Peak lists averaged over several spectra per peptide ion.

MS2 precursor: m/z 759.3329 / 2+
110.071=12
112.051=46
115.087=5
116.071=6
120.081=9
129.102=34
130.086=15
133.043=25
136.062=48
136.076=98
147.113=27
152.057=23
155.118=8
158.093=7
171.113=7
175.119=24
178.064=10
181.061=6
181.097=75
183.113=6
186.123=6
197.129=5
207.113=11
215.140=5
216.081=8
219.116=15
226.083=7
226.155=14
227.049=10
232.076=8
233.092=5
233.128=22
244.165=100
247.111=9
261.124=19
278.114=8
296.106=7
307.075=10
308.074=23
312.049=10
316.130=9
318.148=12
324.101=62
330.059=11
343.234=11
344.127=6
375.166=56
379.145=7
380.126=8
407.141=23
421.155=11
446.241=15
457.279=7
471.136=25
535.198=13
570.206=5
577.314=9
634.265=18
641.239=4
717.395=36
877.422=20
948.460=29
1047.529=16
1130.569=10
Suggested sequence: YC(cam)M(ox)VAC(cam)PYNVPK [secure, 99%]
Modified residues: carbamidomethylation on C2, oxidation on M3 and carbamidomethylation on C6 | Share of listed intensity explained: 54%
Assignments:
* 147.113 = y(1)
* 244.165 = y(2)
* 343.234 = y(3)
* 457.279 = y(4)
* 717.395 = y(6)
* 877.422 = y(7)
* 948.460 = y(8)
* 1047.529 = y(9)
* 324.101 = b(2)
* 471.136 = b(3)
* 570.206 = b(4)
* 641.239 = b(5)
* 129.102 = y(1)-H2O
* 130.086 = y(1)-NH3
* 226.155 = y(2)-H2O
* 1130.569 = y(10)-CH4SO
* 407.141 = b(3)-CH4SO
* 296.106 = a(2)
* 318.148 = int. M(ox)VA
* 375.166 = int. PYN
* 421.155 = int. C(cam)PY
* 535.198 = int. C(cam)PYN
* 133.043 = imm(C(cam))
* 136.076 = imm(Y)

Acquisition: Species: Escherichia coli. For these spectra the fragmentation method was HCD.